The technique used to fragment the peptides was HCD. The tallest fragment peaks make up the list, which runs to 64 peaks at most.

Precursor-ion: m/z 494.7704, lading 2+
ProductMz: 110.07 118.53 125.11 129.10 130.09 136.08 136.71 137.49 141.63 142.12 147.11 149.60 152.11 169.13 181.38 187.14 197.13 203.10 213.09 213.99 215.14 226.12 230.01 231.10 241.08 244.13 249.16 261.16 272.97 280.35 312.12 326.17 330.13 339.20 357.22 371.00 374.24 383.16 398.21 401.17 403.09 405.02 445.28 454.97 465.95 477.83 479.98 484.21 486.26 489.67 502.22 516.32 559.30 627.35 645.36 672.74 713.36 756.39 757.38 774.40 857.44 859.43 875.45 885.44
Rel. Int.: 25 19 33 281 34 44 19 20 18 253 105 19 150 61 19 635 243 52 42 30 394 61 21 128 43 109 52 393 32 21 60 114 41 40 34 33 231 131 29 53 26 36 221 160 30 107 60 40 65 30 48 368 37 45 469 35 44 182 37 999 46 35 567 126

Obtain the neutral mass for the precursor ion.
Multiplying (m/z − 1.00728) by 2 gives a neutral mass of 987.526 Da.

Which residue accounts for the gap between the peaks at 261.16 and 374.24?
Spacing 113.08 -> leucine or isoleucine (L/I), residue mass 113.08.

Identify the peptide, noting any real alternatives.
LTEEAALNK [99%]

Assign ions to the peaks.
y1 147.11; y2 261.16; y3 374.24; y4 445.28; y5 516.32; y6 645.36; y7 774.40; y8 875.45; b2 215.14; y1-H2O 129.10; y1-NH3 130.09; y2-NH3 244.13; y3-NH3 357.22; y6-H2O 627.35; y7-H2O 756.39; y8-H2O 857.44; b2-H2O 197.13; b3-H2O 326.17; a2 187.14; p-NH3^2 486.26; internal TE-CO 203.10; internal TE-H2O 213.09; internal TE 231.10; internal EEA-H2O 312.12; internal EEA 330.13; internal EEAA 401.17

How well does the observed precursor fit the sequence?
A theoretical m/z of 494.7691 puts the error at +2.6 ppm.